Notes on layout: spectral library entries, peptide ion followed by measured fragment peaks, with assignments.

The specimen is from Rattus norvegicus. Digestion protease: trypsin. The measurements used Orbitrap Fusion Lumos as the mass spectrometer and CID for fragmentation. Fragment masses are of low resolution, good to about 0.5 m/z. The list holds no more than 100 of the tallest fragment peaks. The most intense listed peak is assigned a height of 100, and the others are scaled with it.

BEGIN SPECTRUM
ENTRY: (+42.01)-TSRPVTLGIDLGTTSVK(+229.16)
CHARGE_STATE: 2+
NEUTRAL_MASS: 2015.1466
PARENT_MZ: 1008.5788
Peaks
376.31|18 <y1>, 387.21|8 <b3>, 388.40|4, 475.35|6 <y2>, 562.38|11 <y3>, 563.33|4 <y3 M+1>, 639.50|4, 664.41|3,
684.14|6, 692.25|4, 762.40|4, 779.62|5, 797.44|3 <b7>, 821.43|15 <y6>, 822.37|7 <y6 M+1>, 830.40|5,
872.52|5, 879.38|8, 880.95|3, 883.01|3, 884.83|5, 894.12|11, 910.75|4, 912.29|3,
916.50|6 <y7-H2O>, 917.37|5, 926.11|6, 932.07|3, 934.59|76 <y7>, 935.54|42 <y7 M+1>, 936.26|6, 939.56|5 <a9>,
940.75|3, 942.59|6, 943.93|6, 952.30|3, 954.04|8, 960.00|4, 963.74|3, 964.86|3,
967.67|5 <b9>, 968.58|10, 972.20|4, 973.21|4, 976.92|5, 978.11|22, 979.37|5, 984.56|5,
987.04|64, 988.25|13, 990.99|20, 993.11|10, 994.46|8, 1000.03|59 <precursor-H2O 2+>, 1000.98|6, 1033.65|4,
1038.61|8, 1039.57|3, 1047.99|4, 1049.67|18 <y8>, 1050.52|8 <y8 M+1>, 1064.61|3 <b10-H2O>, 1065.71|6, 1068.28|13,
1082.64|100 <b10>, 1083.63|78 <b10 M+1>, 1084.81|14, 1114.31|6, 1124.45|6, 1128.42|7, 1143.49|3, 1163.75|6,
1168.61|3, 1195.65|9 <b11>, 1196.71|3 <b11 M+1>, 1200.73|4, 1219.71|18 <y10>, 1220.66|5 <y10 M+1>, 1233.90|5, 1283.52|3,
1333.09|5, 1333.84|9, 1433.75|4, 1434.99|7, 1437.85|7 <b14-NH3>, 1456.10|5, 1543.01|6, 1569.98|4,
1614.07|9, 1629.98|12 <y14>, 1630.94|14 <y14 M+1>, 1641.01|10 <b16>, 1641.89|20, 1659.01|4, 1788.29|7, 1859.13|4,
1860.15|15, 1861.07|12, 1862.12|21, 1863.16|6
END SPECTRUM
Probability correct: 0.99